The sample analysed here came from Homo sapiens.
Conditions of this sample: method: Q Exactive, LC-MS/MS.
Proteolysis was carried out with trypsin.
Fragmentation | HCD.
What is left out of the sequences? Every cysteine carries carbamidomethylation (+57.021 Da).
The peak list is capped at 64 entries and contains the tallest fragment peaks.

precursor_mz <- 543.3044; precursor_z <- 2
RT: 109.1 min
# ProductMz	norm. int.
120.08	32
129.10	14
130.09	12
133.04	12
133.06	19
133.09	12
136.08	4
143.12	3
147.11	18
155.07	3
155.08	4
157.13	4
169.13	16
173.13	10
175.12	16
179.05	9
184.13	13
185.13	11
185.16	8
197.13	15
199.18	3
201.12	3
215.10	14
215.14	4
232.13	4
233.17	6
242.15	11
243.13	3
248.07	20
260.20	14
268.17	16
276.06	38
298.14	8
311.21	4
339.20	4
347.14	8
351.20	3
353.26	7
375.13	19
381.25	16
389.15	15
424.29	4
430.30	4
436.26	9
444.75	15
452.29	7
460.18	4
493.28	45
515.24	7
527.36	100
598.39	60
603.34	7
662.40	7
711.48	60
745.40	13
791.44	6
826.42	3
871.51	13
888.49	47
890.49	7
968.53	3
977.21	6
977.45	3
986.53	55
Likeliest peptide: VN(deam)CLAPGLIK (confidence 99%)
Formula: C48H84N12O14S | Monoisotopic mass: 1084.5951 Da | Precursor error: -0.8 ppm | Backbone bonds with an ion: 8 of 9 | Neutral mass: 1084.594 Da
Peaks accounted for:
m/z 147.11: y1
m/z 260.20: y2
m/z 430.30: y4
m/z 527.36: y5
m/z 598.39: y6
m/z 711.48: y7
m/z 871.51: y8
m/z 436.26: y8^2+
m/z 986.53: y9
m/z 215.10: b2
m/z 375.13: b3
m/z 826.42: b8
m/z 129.10: y1-H2O
m/z 130.09: y1-NH3
m/z 347.14: a3
m/z 155.08: int(PG)
m/z 157.13: int(LA-CO)
m/z 185.13: int(LA)
m/z 248.07: int(N(deam)C-CO)
m/z 268.17: int(PGL)
m/z 276.06: int(N(deam)C)
m/z 339.20: int(LAPG)
m/z 381.25: int(PGLI)
m/z 389.15: int(N(deam)CL)
m/z 460.18: int(N(deam)CLA)
m/z 133.04: immonium C(cam)